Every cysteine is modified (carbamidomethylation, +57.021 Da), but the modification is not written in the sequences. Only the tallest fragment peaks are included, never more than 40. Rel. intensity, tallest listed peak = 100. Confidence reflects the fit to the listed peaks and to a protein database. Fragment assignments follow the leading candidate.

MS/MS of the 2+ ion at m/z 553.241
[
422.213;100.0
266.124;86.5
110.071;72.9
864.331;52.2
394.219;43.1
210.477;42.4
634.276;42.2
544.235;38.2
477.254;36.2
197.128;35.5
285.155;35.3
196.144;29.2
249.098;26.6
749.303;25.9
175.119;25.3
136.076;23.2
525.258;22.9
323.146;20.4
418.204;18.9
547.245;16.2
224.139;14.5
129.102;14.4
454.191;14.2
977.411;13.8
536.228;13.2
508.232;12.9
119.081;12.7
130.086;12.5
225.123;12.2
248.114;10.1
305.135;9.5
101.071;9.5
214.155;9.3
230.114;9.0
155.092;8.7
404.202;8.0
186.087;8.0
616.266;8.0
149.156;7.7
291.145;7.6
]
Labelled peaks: 864.331 -> y7; 634.276 -> y5; 544.235 -> prec-H2O++; 749.303 -> y6; 175.119 -> y1; 418.204 -> y3; 547.245 -> y4; 224.139 -> b2-H2O; 454.191 -> b4-H2O; 977.411 -> y8; 225.123 -> b2-NH3; 101.071 -> a1; 214.155 -> a2; 616.266 -> y5-H2O
Match: QLDDSENER (confidence 99%)
PTMs: none
Share of listed intensity explained: 30%
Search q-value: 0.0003
Residues whose order the peaks leave open: N7-E8

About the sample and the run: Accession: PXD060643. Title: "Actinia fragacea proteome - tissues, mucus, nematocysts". Sample origin: Actinia fragacea. Protease: trypsin. The instrument in this experiment was Q Exactive HF.